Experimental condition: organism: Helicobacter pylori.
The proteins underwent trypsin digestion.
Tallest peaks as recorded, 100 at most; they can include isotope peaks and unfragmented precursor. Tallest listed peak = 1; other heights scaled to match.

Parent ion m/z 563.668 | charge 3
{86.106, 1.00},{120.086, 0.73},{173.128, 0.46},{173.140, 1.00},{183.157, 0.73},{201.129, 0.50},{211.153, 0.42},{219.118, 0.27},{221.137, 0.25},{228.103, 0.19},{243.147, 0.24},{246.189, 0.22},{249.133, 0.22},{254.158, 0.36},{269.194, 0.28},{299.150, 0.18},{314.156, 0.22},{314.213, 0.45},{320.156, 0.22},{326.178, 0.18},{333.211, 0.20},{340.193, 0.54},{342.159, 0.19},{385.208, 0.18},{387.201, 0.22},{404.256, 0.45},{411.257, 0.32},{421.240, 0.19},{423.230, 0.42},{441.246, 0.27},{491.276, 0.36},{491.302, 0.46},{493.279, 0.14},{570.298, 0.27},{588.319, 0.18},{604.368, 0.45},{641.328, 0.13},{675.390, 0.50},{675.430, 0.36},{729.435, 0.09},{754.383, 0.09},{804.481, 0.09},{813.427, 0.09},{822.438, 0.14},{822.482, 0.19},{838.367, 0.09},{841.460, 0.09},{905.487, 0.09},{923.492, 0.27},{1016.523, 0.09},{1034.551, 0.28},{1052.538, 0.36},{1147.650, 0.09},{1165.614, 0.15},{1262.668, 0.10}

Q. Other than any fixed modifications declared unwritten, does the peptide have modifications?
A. Nope.

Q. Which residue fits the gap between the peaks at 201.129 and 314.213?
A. The match is leucine or isoleucine (L/I): gap 113.084, residue mass 113.084.

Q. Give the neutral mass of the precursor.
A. 1687.982 Da [(m/z − 1.00728) × 3].

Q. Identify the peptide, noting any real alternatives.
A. SIIIPLETFALSASVK
Conf.: 99%

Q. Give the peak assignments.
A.
173.128	a2
201.129	b2
246.189	y2
314.213	b3
320.156	int TFA
333.211	y3
404.256	y4
491.276	y5
604.368	y6
675.390	y7
804.481	y8-H2O
822.482	y8
905.487	y9-H2O
923.492	y9
1034.551	y10-H2O
1052.538	y10
1147.650	y11-H2O
1165.614	y11
1262.668	y12

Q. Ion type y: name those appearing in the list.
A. y2, y3, y4, y5, y6, y7, y8, y9, y10, y11 and y12.